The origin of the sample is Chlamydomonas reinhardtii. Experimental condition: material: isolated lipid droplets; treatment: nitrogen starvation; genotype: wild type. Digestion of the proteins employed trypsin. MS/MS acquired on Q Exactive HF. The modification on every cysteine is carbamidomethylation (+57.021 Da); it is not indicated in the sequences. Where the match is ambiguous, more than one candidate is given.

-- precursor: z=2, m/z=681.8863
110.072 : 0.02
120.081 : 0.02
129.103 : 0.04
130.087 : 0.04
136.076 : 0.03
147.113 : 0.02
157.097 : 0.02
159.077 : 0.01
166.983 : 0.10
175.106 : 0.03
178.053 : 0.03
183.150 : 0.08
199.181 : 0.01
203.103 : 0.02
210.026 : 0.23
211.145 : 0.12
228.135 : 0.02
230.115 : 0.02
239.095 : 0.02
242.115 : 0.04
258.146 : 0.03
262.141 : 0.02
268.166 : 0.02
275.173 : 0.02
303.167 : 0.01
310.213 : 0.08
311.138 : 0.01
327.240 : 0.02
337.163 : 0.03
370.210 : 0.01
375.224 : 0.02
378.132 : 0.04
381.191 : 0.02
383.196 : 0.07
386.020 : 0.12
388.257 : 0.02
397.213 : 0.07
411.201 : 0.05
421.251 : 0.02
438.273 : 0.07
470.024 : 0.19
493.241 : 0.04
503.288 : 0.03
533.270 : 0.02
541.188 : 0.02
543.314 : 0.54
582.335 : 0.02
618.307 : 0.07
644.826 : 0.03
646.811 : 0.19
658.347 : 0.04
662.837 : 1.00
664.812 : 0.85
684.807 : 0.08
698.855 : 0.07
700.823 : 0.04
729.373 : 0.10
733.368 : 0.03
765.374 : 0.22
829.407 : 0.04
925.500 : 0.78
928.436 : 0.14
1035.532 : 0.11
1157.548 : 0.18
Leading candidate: PLVQPVADPALDK
Match confidence: very strong, 99%
Mods: none; Molecular formula: C62H103N15O19; Monoisotopic mass: 1361.7555 Da; Mass error: +1.9 ppm; Species: Chlamydomonas reinhardtii; Observed mass: 1361.758 Da; Cleavage: one end was not made by the enzyme; Order not shown by the fragments: P1-L2, P5-V6, P9-A10
Marked peaks: y1-H2O+ (129.103), y1-NH3+ (130.087), y1+ (147.113), a2+ (183.150), b2+ (211.145), y2+ (262.141), int(PVA) (268.166), b3+ (310.213), y3+ (375.224), int(PVAD) (383.196), b4+ (438.273), y5+ (543.314), y6+ (658.347), y7+ (729.373), y9+ (925.500)